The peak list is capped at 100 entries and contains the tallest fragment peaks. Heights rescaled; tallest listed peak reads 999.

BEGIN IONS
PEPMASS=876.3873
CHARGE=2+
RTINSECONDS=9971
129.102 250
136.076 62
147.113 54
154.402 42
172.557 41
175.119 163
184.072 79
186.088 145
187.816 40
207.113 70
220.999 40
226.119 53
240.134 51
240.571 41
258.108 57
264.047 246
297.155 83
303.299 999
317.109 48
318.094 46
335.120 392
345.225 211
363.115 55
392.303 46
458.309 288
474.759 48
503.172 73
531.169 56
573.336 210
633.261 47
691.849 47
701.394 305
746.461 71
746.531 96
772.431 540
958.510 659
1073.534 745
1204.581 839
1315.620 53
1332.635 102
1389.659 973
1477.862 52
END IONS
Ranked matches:
1. GC(mmts)GVGQMDWAQDLGLR (confidence 99%)
Chemical formula: C72H114N22O23S3; Monoisotopic mass: 1750.7589 Da; Error: +0.6 ppm; Bonds covered: 12 of 15; Protein: 182 kDa tankyrase-1-binding protein (Tnks1bp1, P58871); Protein's organism: Mus musculus; Precursor neutral mass: 1750.760 Da
Ions assigned:
- 1389.66: y12
- 1204.58: y10
- 1073.53: y9
- 958.51: y8
- 772.43: y7
- 335.12: a4
- 701.39: y6
- 458.31: y4
- 264.05: b3
- 345.23: y3
- 573.34: y5
- 175.12: y1
- 186.09: GQ internal
- 1332.64: y11
- 531.17: b6-NH3
- 363.12: b4
- 1315.62: y11-NH3

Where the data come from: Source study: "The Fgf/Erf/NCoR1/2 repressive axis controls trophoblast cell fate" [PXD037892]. The sample derives from Mus musculus. Digest: trypsin. Fragmentation was done with HCD.